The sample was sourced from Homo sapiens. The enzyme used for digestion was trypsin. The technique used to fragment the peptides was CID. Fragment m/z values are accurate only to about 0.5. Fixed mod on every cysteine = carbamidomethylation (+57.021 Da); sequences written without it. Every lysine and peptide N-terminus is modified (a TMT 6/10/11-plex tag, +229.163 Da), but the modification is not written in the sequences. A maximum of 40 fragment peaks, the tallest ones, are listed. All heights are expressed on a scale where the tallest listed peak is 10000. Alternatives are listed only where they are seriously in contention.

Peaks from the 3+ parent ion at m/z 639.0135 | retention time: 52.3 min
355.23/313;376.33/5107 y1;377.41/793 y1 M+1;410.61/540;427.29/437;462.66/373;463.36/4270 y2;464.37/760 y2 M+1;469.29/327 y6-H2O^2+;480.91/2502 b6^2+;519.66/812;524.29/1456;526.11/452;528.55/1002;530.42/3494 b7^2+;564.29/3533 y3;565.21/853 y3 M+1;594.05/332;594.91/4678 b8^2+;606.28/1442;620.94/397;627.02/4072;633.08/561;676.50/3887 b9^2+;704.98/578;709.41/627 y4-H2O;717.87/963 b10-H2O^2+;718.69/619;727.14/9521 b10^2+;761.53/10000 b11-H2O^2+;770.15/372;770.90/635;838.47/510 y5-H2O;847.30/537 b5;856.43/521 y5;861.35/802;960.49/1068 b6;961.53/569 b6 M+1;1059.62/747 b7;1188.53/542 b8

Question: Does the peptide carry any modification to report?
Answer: No, none to report.

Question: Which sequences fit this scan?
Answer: NLCTEIVEYTSK
Confidence: 99%

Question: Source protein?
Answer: Ribonucleoside-diphosphate reductase large subunit (RRM1, P23921), residues 427 to 438.

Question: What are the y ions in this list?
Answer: y1, y2, y3 and y5.

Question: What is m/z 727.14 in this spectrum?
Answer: The signal at m/z 727.14 corresponds to b10^2+, namely the first 10 residues (NLCTEIVEYT), charge 2+.

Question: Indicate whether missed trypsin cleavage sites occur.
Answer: No missed sites.